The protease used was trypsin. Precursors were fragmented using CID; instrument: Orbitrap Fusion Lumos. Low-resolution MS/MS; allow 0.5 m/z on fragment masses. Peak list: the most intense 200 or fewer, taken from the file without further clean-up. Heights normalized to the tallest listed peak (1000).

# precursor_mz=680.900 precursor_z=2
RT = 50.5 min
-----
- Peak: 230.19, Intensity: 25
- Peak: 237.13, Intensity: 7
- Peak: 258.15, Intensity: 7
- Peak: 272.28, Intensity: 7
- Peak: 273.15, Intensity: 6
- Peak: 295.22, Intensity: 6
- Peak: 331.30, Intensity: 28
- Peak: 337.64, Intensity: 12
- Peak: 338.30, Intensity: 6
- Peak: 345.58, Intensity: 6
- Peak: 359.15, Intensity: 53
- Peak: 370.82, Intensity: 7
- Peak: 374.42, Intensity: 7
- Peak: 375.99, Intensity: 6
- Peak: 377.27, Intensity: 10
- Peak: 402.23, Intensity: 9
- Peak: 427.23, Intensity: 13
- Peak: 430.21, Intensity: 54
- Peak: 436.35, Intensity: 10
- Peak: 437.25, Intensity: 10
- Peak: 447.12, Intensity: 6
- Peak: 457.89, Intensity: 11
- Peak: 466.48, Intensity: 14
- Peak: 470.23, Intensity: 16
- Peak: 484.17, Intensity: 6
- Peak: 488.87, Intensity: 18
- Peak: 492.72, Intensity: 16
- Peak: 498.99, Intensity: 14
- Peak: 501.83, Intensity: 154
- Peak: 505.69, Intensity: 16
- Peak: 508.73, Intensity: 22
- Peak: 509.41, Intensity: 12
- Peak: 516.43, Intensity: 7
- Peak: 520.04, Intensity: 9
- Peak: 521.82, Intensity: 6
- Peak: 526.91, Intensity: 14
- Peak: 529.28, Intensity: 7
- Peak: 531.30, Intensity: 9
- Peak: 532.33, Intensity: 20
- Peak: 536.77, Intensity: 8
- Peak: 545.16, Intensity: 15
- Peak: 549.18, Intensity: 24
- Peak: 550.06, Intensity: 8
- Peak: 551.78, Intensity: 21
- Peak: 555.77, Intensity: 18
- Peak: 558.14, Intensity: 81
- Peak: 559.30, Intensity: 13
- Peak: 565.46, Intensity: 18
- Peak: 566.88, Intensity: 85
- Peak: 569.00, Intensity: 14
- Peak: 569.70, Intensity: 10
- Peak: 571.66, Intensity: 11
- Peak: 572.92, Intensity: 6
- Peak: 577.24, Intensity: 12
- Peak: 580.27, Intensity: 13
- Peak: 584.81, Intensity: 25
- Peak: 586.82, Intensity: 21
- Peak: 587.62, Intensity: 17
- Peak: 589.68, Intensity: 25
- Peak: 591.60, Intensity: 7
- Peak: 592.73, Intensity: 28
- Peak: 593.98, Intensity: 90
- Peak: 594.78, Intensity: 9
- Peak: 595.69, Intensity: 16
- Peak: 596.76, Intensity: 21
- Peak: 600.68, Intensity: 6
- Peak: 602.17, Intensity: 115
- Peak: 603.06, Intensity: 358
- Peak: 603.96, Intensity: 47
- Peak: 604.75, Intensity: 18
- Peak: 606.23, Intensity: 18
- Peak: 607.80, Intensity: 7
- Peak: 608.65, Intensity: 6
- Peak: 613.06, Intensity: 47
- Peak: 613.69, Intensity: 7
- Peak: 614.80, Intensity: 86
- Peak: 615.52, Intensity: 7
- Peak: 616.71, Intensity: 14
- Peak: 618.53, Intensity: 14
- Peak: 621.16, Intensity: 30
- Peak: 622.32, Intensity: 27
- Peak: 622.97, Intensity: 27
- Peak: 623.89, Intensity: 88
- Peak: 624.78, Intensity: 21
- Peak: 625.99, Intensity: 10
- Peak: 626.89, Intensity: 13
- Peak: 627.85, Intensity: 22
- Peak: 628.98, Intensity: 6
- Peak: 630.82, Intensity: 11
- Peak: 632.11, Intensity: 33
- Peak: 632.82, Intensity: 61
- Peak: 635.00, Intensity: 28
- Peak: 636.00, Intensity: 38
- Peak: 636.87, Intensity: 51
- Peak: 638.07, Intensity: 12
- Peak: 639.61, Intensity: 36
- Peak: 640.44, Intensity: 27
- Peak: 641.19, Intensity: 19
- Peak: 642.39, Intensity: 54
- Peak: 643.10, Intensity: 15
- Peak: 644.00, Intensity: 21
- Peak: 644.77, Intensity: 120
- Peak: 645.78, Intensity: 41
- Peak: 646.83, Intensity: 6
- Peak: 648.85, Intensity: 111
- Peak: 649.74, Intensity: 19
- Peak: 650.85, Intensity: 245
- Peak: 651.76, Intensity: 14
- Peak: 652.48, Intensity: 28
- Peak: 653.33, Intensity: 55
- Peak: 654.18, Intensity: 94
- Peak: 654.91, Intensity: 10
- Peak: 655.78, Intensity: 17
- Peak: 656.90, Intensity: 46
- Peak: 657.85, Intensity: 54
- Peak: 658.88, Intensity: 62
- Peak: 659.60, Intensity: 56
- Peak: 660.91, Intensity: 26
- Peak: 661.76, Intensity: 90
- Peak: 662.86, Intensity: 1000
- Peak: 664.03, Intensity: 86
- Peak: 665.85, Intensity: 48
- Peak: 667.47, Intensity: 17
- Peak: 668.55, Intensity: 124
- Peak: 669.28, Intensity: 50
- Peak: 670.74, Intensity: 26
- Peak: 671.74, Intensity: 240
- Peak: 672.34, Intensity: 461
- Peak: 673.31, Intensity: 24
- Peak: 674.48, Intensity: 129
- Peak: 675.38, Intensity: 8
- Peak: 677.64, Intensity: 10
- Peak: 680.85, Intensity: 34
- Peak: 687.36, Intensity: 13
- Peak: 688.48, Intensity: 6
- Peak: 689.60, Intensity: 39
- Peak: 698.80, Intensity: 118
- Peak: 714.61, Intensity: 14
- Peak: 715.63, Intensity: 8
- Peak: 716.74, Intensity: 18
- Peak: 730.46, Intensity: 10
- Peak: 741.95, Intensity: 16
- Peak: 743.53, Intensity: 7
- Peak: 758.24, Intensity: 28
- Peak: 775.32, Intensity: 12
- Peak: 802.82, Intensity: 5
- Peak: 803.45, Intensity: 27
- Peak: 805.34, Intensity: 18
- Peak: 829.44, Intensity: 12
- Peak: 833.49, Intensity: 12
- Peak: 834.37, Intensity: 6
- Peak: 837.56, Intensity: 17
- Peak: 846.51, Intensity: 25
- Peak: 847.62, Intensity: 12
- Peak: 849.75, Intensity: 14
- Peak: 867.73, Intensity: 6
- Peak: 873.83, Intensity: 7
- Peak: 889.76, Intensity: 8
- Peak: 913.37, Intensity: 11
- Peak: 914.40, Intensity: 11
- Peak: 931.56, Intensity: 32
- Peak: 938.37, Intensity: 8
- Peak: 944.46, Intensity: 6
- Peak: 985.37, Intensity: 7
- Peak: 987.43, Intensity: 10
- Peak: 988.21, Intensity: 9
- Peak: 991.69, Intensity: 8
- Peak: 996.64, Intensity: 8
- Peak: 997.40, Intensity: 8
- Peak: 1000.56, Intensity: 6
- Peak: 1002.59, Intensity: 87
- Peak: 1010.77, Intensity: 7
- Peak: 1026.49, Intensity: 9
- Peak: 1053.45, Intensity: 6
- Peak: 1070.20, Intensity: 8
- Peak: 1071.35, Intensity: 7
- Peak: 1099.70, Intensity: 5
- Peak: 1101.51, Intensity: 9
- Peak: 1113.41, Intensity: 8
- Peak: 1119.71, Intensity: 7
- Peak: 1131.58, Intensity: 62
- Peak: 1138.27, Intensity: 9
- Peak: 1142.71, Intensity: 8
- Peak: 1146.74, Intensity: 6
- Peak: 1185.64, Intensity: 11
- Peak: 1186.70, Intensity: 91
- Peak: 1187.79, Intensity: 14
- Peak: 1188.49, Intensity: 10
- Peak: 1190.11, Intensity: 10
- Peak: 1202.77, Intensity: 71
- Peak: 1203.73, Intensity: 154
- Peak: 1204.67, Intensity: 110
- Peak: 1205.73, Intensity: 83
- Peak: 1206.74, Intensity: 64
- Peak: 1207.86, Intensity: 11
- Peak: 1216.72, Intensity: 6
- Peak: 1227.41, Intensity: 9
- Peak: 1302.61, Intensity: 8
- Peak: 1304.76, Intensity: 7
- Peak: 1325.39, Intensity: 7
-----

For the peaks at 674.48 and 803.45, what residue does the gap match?
The gap comes to 128.97. The residue that fits is glutamate (E), residue mass 129.04.

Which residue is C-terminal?
Arginine (R).

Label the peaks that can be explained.
674.48 [y4+]; 803.45 [y5+]; 931.56 [y6+]; 1002.59 [y7+]; 501.83 [y7++]; 359.15 [b1+]; 430.21 [b2+]; 558.14 [b3+]; 1186.70 [b7+]; 593.98 [b7++]; 669.28 [b4-H2O+]; 331.30 [a1+]; 672.34 [p-H2O++]; 559.30 [b3+ M+1]; 675.38 [y4+ M+1]; 1187.79 [b7+ M+1]

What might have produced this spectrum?
[TMT6plex]-EAQEAAK[TMT6plex]R, probability 0.99

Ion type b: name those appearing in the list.
b1, b2, b3 and b7.